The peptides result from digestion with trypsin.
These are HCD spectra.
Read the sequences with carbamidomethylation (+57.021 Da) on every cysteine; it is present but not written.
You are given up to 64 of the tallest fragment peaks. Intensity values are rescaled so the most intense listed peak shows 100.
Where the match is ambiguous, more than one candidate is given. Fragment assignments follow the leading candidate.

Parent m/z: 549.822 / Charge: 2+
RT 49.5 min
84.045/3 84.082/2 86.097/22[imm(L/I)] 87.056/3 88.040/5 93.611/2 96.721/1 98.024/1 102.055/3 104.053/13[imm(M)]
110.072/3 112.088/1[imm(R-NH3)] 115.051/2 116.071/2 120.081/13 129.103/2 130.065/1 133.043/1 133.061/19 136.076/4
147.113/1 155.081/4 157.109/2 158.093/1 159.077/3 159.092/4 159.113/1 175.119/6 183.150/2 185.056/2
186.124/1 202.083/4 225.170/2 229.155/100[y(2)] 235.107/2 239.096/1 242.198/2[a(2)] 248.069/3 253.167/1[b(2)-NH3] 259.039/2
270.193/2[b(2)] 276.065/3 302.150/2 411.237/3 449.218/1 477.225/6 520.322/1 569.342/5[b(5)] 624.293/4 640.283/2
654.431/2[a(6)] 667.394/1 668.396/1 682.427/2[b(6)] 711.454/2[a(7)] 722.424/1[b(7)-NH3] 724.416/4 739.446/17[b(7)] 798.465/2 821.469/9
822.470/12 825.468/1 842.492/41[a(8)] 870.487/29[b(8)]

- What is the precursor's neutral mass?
  The m/z less the proton mass (1.00728), all multiplied by 2, is 1097.629 Da.

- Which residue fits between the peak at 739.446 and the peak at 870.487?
  Difference 131.041, in line with methionine (M) (residue mass 131.040).

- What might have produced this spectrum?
  1) RIPTTIGMPL [very strong, 98%]

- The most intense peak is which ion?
  Ion y(2) is the peak at m/z 229.155: the last 2 residues (PL), charge 1+.

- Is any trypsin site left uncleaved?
  Missed cleavage count: 1; located after R1.